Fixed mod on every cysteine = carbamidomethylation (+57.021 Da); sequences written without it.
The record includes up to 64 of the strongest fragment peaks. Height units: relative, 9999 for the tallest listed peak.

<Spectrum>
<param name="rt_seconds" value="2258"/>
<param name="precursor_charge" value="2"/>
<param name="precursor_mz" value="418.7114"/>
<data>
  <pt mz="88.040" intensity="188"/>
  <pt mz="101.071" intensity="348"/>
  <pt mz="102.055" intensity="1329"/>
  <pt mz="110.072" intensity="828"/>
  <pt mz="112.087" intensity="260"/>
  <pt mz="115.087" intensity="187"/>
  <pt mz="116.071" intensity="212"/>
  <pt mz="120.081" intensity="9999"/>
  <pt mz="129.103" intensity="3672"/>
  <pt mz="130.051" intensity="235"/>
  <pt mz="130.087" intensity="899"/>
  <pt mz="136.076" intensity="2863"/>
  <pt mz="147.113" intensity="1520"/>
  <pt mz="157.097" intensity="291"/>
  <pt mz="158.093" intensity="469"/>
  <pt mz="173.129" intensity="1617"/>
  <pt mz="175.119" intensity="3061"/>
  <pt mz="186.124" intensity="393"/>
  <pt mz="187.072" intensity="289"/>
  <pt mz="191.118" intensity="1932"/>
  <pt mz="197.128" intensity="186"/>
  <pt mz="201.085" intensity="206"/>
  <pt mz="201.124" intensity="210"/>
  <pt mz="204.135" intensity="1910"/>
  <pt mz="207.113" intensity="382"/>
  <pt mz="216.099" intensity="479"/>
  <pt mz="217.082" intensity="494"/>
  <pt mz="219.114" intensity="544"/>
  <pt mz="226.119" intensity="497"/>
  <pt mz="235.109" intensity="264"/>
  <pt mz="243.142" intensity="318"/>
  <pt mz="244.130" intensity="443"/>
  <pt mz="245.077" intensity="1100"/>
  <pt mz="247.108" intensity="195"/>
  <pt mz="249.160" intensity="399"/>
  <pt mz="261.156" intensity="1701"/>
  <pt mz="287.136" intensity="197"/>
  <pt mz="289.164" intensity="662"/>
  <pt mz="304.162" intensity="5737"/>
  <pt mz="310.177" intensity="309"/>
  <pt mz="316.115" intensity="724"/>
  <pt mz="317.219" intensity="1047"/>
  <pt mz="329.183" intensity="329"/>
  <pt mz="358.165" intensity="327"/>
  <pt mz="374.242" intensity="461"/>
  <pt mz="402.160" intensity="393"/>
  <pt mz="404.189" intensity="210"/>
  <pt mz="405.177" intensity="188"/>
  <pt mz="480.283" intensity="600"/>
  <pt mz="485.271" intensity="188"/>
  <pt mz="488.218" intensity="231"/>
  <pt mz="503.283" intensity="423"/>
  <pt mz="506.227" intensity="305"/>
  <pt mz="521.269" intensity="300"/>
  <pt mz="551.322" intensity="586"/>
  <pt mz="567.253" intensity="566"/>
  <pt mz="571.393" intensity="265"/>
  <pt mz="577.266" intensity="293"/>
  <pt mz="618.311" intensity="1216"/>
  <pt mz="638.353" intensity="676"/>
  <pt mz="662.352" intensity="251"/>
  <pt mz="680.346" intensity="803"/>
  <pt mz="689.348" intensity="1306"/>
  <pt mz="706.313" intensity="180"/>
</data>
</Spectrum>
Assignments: 147.11 (y1 +K), 261.16 (y2 +N), 374.24 (y3 +I), 503.28 (y4 +E), 618.31 (y5 +D), 689.35 (y6 +A), 219.11 (b2 +FA), 129.10 (y1-H2O), 130.09 (y1-NH3), 244.13 (y2-NH3), 485.27 (y4-H2O), 243.14 (y4-H2O^2+), 191.12 (a2), 316.12 (int ADE), 88.04 (imm(D)), 102.06 (imm(E)), 120.08 (imm(F))
Leading candidate: FADEINK (confident)
Modifications: none; Elemental formula: C37H57N9O13; Mass error: +0.8 ppm; Explained intensity: 46%; Backbone bonds with an ion: 6 of 6; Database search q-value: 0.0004; Source protein: Uncharacterized protein (A0A8R1WJM9); Species: Bombyx mori; Neutral mass: 835.408 Da

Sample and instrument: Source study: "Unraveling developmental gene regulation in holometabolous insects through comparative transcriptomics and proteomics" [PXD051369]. The sample is from Bombyx mori. Sample conditions: material: whole animal; time: pupa, day 3 post-pupation; stage: pupa. Proteolysis: trypsin. Recorded with HCD fragmentation (instrument: Orbitrap Exploris 480).